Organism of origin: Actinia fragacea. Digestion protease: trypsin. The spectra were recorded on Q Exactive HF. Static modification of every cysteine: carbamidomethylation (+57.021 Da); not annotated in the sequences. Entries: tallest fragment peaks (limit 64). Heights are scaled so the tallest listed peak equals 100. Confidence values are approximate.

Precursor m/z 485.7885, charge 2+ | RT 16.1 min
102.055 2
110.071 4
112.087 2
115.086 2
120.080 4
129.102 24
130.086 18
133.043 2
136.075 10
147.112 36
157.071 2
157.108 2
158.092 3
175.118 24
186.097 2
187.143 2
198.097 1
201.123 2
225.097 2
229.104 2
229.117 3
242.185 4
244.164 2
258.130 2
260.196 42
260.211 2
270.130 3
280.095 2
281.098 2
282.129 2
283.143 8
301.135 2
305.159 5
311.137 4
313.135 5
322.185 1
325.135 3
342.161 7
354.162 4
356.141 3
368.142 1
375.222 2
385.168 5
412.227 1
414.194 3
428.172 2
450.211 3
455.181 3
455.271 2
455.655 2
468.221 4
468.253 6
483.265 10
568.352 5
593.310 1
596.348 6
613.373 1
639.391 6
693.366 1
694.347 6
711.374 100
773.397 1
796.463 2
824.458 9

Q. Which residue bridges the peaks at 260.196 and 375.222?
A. A difference of 115.026 is observed; it matches aspartate (D), residue mass 115.027.

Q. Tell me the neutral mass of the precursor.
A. From (m/z − 1.00728) × 2 we get 969.562 Da.

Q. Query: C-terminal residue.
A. Lysine, symbol K.

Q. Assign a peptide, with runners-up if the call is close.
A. RGPTAIDIK, 99%

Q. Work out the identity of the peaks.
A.
112.087: Imm-R-NH3
129.102: y1-H2O
130.086: y1-NH3
147.112: y1
201.123: ID-CO internal
229.117: ID internal
242.185: y2-H2O
260.196: y2
322.185: y6-NH3++
375.222: y3
412.227: b4
455.271: a5
483.265: b5
568.352: a6
596.348: b6
693.366: b7-H2O
694.347: b7-NH3
711.374: b7
796.463: a8
824.458: b8

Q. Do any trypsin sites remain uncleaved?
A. 1, located after R1.

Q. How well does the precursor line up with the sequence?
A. The calculated m/z equals 485.7876; accordingly, the error equals +1.8 ppm.

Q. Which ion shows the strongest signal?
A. m/z 711.374 is assigned as b7, that is, the first 7 residues (RGPTAID), charge 1+.

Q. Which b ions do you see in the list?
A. b4, b5, b6, b7 and b8.